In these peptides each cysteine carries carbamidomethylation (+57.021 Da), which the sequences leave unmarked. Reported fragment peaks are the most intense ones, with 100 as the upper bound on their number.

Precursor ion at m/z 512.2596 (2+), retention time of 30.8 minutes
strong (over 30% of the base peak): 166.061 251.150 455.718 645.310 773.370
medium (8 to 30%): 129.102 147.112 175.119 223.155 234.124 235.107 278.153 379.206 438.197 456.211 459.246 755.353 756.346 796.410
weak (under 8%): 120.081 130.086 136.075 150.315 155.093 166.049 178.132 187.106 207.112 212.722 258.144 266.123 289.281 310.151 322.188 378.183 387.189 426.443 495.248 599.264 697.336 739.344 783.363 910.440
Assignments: 120.081 [F immonium]; 175.119 [y1]; 223.155 [a2]; 251.150 [b2]; 266.123 [internal-HQ]; 322.188 [y2]; 378.183 [y6-H2O++]; 379.206 [b3]; 387.189 [y6++]; 455.718 [y7++]; 459.246 [y3]; 645.310 [y5]; 755.353 [y6-H2O]; 756.346 [y6-NH3]; 773.370 [y6]
ID: IHQGEHFR
Conf.: 0.99
PTMs: none; Molecular formula: C45H66N16O12; Monoisotopic mass: 1022.5046 Da; Explained intensity: 61%; Bonds covered: 6 of 7; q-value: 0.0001; Species: Homo sapiens; Order not shown by the fragments: G4-E5

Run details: The sample was obtained from Homo sapiens. The proteins had been digested by trypsin. Spectra were recorded on Orbitrap Fusion using HCD fragmentation.